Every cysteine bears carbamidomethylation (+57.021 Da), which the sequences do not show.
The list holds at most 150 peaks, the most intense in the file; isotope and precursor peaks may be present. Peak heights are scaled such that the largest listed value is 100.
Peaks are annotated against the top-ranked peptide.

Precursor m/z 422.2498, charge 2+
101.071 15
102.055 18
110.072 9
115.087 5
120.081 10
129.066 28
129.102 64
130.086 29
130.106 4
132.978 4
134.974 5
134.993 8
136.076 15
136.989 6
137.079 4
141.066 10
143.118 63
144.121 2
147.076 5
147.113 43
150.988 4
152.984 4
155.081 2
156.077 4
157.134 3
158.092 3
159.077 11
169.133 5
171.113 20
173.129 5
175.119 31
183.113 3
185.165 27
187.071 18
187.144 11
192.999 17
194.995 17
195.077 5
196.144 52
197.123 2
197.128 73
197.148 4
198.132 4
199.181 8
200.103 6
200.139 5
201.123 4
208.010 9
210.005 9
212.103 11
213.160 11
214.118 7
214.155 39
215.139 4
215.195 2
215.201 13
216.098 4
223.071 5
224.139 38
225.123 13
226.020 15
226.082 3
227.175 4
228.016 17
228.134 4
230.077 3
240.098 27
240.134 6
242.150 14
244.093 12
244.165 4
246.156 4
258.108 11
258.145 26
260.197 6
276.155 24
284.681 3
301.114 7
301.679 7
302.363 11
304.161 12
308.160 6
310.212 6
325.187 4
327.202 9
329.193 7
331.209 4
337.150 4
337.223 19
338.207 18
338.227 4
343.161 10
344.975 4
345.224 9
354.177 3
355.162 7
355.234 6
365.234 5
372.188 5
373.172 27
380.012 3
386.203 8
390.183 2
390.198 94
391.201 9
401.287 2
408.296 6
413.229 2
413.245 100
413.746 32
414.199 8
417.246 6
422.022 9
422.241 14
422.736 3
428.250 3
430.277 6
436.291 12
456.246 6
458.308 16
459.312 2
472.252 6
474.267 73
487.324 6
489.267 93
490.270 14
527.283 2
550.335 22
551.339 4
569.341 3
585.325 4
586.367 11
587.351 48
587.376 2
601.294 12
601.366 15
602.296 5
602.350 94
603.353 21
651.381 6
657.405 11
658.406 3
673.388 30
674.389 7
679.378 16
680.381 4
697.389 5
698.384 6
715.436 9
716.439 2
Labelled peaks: 147.113 y1+ | 276.155 y2+ | 390.198 y3+ | 489.267 y4+ | 602.350 y5+ | 301.679 y5++ | 715.436 y6+ | 242.150 b2+ | 355.234 b3+ | 697.389 b6+ | 129.102 y1-H2O+ | 130.086 y1-NH3+ | 258.145 y2-H2O+ | 372.188 y3-H2O+ | 373.172 y3-NH3+ | 585.325 y5-NH3+ | 224.139 b2-H2O+ | 225.123 b2-NH3+ | 337.223 b3-H2O+ | 338.207 b3-NH3+ | 436.291 b4-H2O+ | 550.335 b5-H2O+ | 679.378 b6-H2O+ | 101.071 a1+ | 214.155 a2+ | 413.245 prec-H2O++ | 185.165 internal LV-CO | 199.181 internal LL-CO | 213.160 internal LV | 214.118 internal VN | 216.098 internal NE-CO | 226.082 internal NE-H2O | 227.175 internal LL | 244.093 internal NE | 327.202 internal LVN | 343.161 internal VNE | 456.246 internal LVNE | 102.055 immonium E | 130.106 y1-H2O+ M+1 | 338.227 b3-H2O+ M+1 | 391.201 y3+ M+1 | 413.746 prec-H2O++ M+1 | 490.270 y4+ M+1 | 551.339 b5-H2O+ M+1 | 603.353 y5+ M+1 | 680.381 b6-H2O+ M+1 | 716.439 y6+ M+1
Candidates:
- QLLVNEK [0.99]
Modifications: none | Formula: C37H66N10O12 | Theoretical neutral mass: 842.4862 Da | Measured neutral mass: 842.485 Da | Stretches of unproven order: none

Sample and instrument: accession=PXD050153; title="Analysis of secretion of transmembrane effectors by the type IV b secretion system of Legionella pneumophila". Species: Legionella pneumophila. Proteins were subjected to digestion with trypsin. How were the spectra acquired? On Q Exactive, using HCD.